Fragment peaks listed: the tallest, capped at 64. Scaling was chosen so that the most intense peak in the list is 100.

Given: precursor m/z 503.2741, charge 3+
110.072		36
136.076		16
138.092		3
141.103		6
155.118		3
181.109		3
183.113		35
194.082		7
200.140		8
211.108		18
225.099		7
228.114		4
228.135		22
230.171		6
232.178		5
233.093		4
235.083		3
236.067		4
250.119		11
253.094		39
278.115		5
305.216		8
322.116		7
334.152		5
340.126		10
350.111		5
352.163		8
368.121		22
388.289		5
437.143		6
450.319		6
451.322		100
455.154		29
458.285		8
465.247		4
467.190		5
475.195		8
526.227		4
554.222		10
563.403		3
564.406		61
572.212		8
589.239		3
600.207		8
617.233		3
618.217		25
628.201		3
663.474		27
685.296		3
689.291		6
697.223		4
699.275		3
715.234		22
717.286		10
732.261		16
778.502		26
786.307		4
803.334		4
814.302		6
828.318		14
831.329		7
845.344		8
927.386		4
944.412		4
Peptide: LNYSDHDVIK[TMTpro] [0.99]
Molecular formula: C61[13C]7H107N15[15N]2O21
Backbone bonds with an ion: 6 of 9
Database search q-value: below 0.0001
Source protein: AP-2 complex subunit mu (Ap2m1, P84091)
Residues: 411-420
Order taken from the database: L1-N2, Y3-D5
Annotated peaks:
* 110.072 = Imm-H
* 136.076 = Imm-Y
* 200.140 = a2
* 211.108 = b2-NH3
* 225.099 = internal-DH-CO
* 228.135 = b2
* 250.119 = internal-NY-CO
* 253.094 = internal-DH
* 278.115 = internal-NY
* 305.216 = tag ion
* 322.116 = internal-SDH-H2O
* 340.126 = internal-SDH
* 352.163 = internal-HDV
* 368.121 = internal-DHD
* 451.322 = y1
* 455.154 = internal-SDHD
* 458.285 = y5++
* 465.247 = internal-HDVI
* 467.190 = internal-DHDV
* 564.406 = y2
* 663.474 = y3
* 778.502 = y4
* 828.318 = b7-NH3
* 845.344 = b7
* 927.386 = b8-NH3
* 944.412 = b8

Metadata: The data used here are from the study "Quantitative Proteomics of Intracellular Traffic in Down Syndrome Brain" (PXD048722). The sample was prepared from Mus musculus. Cortex synaptic (Triton-insoluble) fraction; urea/thiourea extraction, barocycler trypsin digestion, TMTpro 16plex labelling, high-pH reversed-phase fractionation with concatenation; nanoLC C18 on Orbitrap Eclipse with FAIMS (CV -45/-60/-75), HCD MS2. The sample: strain: Ts65Dn x B6C3F1 offspring; material: cerebral cortex synaptic fraction; extract: Triton-insoluble synaptic fraction. The protease used was trypsin.